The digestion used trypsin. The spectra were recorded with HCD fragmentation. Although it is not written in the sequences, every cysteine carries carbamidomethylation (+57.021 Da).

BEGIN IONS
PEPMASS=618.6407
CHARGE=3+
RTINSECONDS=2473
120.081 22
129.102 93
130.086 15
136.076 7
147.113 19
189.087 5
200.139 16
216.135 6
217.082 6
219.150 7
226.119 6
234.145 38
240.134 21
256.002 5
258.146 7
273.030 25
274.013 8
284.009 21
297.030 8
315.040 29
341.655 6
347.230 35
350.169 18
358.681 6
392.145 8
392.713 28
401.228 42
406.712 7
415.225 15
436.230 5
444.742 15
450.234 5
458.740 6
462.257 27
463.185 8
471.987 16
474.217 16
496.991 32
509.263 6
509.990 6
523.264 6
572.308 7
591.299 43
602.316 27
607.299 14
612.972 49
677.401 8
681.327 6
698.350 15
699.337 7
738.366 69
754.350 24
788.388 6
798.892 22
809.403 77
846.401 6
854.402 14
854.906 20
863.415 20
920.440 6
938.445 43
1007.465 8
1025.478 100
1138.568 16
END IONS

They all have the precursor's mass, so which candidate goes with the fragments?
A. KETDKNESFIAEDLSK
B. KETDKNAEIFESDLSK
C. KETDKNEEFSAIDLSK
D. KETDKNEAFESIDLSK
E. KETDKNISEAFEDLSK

The answer is E. b and y ions matched to peaks: 14 for A, 13 for B, 13 for C, 13 for D and 21 for E.

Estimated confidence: very strong
Fragment matches: [(1025.478, "y9"), (129.102, "y1-H2O"), (809.403, "y7"), (738.366, "y6"), (612.972, "precursor-NH3+++"), (938.445, "y8"), (591.299, "y5"), (234.145, "y2"), (347.230, "y3"), (462.257, "y4"), (602.316, "b5"), (754.350, "b13++"), (798.892, "y14++"), (120.081, "imm(F)"), (240.134, "b2-H2O"), (863.415, "y15++"), (854.906, "y15-NH3++"), (147.113, "y1"), (350.169, "b6-NH3++"), (474.217, "b4"), (1138.568, "y10"), (698.350, "b6-H2O"), (415.225, "b7++"), (130.086, "y1-NH3"), (854.402, "b15++"), (392.145, "internal FED"), (463.185, "internal AFED"), (1007.465, "y9-H2O"), (699.337, "b6-NH3"), (258.146, "b2"), (406.712, "b7-NH3++"), (216.135, "y2-H2O"), (920.440, "y8-H2O"), (217.082, "internal TD"), (458.740, "b8++"), (358.681, "b6++"), (523.264, "b9++"), (189.087, "internal TD-CO"), (450.234, "b8-NH3++")]